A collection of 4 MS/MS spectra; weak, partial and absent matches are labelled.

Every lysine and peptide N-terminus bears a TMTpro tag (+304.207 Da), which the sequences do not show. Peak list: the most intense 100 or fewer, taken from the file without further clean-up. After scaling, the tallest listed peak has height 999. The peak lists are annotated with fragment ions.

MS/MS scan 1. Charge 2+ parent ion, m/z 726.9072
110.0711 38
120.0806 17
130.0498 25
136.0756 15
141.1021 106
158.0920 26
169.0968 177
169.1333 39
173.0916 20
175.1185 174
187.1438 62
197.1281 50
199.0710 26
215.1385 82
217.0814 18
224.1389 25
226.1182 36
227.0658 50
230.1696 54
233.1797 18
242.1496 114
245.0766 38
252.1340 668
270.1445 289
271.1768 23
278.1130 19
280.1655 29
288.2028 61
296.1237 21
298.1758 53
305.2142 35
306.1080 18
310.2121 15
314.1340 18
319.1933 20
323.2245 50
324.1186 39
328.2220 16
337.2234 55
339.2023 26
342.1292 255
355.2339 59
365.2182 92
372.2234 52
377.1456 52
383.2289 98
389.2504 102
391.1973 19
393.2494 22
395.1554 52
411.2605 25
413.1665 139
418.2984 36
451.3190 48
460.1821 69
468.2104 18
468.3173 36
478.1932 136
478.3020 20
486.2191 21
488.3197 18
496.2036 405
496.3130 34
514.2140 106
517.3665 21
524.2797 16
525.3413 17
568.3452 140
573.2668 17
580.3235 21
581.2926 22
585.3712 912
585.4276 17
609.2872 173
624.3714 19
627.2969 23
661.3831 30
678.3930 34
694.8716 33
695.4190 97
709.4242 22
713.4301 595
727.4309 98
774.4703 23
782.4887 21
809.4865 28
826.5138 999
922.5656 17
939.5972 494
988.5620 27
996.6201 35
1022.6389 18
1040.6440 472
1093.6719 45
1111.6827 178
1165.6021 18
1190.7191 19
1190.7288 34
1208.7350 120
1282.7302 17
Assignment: unknown

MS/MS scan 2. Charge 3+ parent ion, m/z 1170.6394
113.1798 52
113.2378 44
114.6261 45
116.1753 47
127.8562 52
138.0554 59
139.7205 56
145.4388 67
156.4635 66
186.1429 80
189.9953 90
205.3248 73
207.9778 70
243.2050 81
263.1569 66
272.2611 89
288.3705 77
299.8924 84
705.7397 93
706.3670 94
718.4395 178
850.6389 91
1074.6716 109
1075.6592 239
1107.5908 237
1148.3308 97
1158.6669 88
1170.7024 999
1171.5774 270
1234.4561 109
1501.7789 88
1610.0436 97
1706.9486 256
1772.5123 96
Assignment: no confident match

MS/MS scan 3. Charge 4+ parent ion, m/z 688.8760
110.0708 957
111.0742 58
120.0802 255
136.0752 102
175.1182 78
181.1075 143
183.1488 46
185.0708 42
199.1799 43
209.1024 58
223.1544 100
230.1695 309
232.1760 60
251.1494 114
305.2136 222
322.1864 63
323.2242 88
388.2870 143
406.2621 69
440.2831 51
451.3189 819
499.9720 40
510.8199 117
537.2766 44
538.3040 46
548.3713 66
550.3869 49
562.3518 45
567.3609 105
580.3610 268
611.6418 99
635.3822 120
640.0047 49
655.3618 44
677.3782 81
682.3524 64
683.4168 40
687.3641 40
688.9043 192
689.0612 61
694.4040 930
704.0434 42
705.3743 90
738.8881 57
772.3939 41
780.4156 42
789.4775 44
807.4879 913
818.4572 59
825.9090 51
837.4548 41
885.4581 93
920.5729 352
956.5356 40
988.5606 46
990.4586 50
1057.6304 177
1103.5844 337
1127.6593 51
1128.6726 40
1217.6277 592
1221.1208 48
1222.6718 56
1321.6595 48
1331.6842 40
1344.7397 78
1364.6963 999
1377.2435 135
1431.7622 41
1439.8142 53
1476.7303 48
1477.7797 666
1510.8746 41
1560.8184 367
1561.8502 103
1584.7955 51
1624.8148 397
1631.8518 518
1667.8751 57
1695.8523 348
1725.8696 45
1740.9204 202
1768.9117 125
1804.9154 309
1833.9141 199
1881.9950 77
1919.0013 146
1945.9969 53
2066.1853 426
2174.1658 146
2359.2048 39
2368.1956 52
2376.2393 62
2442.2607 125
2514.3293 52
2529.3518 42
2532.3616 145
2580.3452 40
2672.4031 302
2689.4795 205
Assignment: unknown

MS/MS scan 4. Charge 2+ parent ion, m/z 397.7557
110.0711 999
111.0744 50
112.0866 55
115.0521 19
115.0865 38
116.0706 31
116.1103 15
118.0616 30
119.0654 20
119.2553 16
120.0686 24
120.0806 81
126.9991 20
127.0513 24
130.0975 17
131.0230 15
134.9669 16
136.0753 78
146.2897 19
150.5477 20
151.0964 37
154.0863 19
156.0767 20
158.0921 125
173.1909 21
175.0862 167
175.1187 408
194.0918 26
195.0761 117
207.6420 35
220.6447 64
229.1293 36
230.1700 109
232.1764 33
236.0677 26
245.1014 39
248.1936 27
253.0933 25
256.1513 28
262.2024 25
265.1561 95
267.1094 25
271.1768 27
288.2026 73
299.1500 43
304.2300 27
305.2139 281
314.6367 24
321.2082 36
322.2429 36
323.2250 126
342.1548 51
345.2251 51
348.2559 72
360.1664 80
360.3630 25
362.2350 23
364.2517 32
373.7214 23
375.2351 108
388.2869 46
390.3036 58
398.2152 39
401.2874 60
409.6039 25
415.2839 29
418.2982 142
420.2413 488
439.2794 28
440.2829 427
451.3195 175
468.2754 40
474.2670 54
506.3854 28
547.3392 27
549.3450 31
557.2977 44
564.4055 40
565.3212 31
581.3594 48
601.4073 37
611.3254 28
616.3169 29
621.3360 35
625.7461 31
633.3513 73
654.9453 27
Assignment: unidentified

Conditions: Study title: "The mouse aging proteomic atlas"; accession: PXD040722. Organism(s): Mus musculus. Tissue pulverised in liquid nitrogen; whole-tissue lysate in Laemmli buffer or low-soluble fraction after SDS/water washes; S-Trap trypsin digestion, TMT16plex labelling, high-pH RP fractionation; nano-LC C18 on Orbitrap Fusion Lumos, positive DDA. Proteins were subjected to digestion with trypsin. Source instrument: Orbitrap Fusion Lumos.